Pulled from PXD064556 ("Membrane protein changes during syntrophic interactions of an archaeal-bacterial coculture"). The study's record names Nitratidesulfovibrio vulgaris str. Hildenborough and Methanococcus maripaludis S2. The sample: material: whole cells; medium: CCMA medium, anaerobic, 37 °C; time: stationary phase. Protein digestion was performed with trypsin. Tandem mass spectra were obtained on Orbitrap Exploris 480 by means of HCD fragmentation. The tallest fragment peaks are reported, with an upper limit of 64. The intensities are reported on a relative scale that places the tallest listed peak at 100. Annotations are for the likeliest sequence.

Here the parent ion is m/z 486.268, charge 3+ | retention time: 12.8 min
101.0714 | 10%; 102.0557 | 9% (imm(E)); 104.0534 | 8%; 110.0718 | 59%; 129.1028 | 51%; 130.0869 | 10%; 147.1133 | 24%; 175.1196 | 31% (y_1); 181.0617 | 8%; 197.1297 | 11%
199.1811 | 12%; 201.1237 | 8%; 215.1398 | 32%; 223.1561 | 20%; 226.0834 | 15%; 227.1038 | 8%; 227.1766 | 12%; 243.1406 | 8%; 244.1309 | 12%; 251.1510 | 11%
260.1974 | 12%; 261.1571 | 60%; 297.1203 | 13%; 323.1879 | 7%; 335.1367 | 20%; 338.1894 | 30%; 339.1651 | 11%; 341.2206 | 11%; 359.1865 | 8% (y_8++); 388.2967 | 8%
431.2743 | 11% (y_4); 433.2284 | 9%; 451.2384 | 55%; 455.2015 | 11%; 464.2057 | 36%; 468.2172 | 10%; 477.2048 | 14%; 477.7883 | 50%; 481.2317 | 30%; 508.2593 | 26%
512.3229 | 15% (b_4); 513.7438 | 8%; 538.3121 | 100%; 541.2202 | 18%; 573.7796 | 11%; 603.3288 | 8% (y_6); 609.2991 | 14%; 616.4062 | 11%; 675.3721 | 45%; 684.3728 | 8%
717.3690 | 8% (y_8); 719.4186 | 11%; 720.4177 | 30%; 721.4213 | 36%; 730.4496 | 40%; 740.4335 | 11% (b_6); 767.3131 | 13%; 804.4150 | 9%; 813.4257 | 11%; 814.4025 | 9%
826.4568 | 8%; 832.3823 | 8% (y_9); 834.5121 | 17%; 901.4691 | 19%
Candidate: LRELLDGGGDAGKR
ID confidence: highly likely
PTMs: none
Molecular formula: C60H105N21O21
Monoisotopic mass: 1455.7794 Da
Explained intensity: 9%
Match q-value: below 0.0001
Observed mass: 1455.782 Da